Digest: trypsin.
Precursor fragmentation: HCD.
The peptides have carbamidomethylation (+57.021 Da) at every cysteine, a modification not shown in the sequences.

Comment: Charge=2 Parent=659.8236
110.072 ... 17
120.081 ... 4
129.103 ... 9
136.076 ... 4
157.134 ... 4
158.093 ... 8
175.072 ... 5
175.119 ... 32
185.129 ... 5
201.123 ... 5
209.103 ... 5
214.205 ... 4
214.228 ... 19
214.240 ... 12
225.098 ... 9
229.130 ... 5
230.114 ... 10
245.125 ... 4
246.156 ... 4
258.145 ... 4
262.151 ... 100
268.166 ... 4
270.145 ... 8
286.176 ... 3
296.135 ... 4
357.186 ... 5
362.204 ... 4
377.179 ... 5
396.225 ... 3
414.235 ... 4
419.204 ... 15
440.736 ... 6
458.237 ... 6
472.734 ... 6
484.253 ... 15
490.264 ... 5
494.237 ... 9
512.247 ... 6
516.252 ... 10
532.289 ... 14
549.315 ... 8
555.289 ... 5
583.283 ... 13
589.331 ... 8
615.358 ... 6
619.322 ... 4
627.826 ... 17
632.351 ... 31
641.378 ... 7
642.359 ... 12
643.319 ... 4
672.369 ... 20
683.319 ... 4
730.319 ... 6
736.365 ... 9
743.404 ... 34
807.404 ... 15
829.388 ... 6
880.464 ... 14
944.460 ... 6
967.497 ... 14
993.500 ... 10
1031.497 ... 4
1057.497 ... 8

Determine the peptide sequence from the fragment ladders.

Precursor at m/z 659.8236 and 2+, hence neutral mass 1317.633 Da.

For the y series, read from the C-terminus and start from water plus a proton (19.018):
y1 175.119: +156.101 = R
y2 262.151: +87.032 = S
y3 377.179: +115.028 = D
y4 490.264: +113.085 = L/I
y5 589.331: +99.067 = V
y6 736.365: +147.034 = M(+15.99)
y7 807.404: +71.039 = A
y8 944.460: +137.056 = H
y9 1031.497: +87.037 = S
What is left from the last y ion to MH+: 287.14 = a gap (could be M + R, or T + W, in either order)

b series | from N-terminus | start H+ (1.007):
b2 175.072: +174.065 = a mass that would fit S + S
b ion 512.247: +337.175 = a gap (residues unknown)
b ion 583.283: +71.036 = A
b ion 730.319: +147.036 = M(+15.99)
b ion 829.388: +99.069 = V
b ion 1057.497: +228.109 = a gap (could be D + L/I, or E + V, or M + P, in either order)
From the end of the b ladder to the whole peptide (MH+, less water): 243.13 = a gap (could be D + K, or R + S, in either order)

b 175.072 plus y 1031.497 differs from the neutral mass plus two protons by 113.08 = L/I

These singly charged ions give only part of the sequence: <174.065>LSHAM[+15.9949]VLDSR. Any L could be I.

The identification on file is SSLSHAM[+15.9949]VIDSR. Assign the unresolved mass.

The gap of 174.065 is SS, calculated 174.064.
Peptide mass: 1317.635 Da (calculated).

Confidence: 0.99
Ions assigned:
175.119,y1
262.151,y2
377.179,y3
490.264,y4
589.331,y5
736.365,y6
807.404,y7
944.460,y8
472.734,y8^2+
1031.497,y9
516.252,y9^2+
175.072,b2
512.247,b5
583.283,b6
730.319,b7
829.388,b8
1057.497,b10
158.093,y1-17
245.125,y2-17
672.369,y6-64
743.404,y7-64
880.464,y8-64
440.736,y8-64^2+
967.497,y9-64
270.145,b3-18
494.237,b5-18
993.500,b10-64
484.253,a5
555.289,a6
627.826,prec-64^2+
201.123,int SL
209.103,int HA
225.098,int SH
296.135,int SHA
110.072,immonium H